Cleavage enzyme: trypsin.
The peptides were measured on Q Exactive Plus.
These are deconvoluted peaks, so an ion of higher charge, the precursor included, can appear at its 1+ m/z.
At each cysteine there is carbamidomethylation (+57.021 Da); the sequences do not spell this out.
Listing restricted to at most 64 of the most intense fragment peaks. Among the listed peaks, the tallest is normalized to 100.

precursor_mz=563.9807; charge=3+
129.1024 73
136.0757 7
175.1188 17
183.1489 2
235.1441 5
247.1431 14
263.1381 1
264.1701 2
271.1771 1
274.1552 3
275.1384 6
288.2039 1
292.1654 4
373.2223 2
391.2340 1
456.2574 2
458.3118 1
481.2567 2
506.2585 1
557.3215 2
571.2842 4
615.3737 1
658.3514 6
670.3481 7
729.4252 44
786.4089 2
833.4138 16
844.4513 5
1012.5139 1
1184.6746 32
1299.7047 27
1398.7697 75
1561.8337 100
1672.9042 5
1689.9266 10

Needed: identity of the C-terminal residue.
R, arginine.

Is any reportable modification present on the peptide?
No modification to report.

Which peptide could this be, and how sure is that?
KYVDALRDPSSGILR - 0.99

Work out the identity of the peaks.
136.0757 imm. Y
175.1188 y1
235.1441 int(YV-CO)
263.1381 int(YV)
264.1701 a2
271.1771 y2-NH3
274.1552 b2-H2O
275.1384 b2-NH3
288.2039 y2
292.1654 b2
373.2223 b3-H2O
391.2340 b3
456.2574 int(DALR)
458.3118 y4
481.2567 b8++
506.2585 b4
557.3215 y10++
729.4252 y7
844.4513 y8
1184.6746 y11
1299.7047 y12
1398.7697 y13
1561.8337 y14
1689.9266 p

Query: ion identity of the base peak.
m/z: 1561.8337 | Ion: y14 | Description: the last 14 residues (YVDALRDPSSGILR), charge 1+

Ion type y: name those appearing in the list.
y1, y2, y4, y7, y8, y10, y11, y12, y13 and y14.